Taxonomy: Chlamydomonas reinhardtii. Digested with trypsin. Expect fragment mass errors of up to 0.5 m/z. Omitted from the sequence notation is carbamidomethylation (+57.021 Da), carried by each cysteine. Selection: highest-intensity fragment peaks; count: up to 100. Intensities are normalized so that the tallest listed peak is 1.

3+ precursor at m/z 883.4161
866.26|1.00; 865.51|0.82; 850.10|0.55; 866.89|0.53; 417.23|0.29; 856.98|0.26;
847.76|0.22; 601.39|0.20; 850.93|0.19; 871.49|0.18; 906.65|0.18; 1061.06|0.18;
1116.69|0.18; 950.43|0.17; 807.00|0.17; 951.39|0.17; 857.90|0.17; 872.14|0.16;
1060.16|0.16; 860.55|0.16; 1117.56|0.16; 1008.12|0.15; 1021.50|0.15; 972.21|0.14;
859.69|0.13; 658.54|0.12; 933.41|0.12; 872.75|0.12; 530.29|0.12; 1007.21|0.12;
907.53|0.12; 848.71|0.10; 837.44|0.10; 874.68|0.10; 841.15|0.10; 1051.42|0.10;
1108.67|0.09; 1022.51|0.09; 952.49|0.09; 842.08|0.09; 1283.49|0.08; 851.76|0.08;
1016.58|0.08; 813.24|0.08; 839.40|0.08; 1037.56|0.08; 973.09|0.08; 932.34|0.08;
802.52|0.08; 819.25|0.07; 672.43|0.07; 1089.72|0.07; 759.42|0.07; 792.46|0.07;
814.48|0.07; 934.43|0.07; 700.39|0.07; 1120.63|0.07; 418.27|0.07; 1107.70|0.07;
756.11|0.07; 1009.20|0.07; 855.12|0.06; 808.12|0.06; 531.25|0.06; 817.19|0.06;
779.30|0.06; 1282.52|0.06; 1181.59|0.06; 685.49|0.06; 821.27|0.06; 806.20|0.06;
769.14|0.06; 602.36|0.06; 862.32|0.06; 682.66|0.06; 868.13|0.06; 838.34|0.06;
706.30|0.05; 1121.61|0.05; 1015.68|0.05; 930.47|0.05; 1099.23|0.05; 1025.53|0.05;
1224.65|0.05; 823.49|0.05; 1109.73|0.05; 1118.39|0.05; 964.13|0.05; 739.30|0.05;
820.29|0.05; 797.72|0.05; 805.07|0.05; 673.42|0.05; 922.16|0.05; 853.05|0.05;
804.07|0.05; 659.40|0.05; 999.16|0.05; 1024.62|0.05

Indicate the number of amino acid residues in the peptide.
Its length is 24 residues.

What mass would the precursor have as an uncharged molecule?
2647.226 Da, obtained as 3 × (m/z − 1.00728).

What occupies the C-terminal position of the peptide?
R (arginine).

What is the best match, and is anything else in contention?
GAQNTYAMLSTFNEVDM(ox)SAAIELR (high)

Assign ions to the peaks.
417.23 [y3], 530.29 [y4], 601.39 [y5], 672.43 [y6], 759.42 [y7], 1021.50 [y9], 1120.63 [y10], 850.10 [y15++], 906.65 [y16++], 972.21 [y17++], 706.30 [b7], 837.44 [b8], 950.43 [b9], 1037.56 [b10], 872.14 [b16++], 1060.16 [b20++], 1116.69 [b21++], 933.41 [b9-NH3], 418.27 [y3 isotope], 602.36 [y5 isotope], 838.34 [b8 isotope], 934.43 [b9-NH3 isotope], 1022.51 [y9 isotope], 1121.61 [y10 isotope]

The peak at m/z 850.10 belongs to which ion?
For m/z 850.10, the assignment is y15++: the last 15 residues (STFNEVDMSAAIELR), charge 2+.

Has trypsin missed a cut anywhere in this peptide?
None.

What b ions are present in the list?
b7, b8, b9, b10, b16, b20 and b21.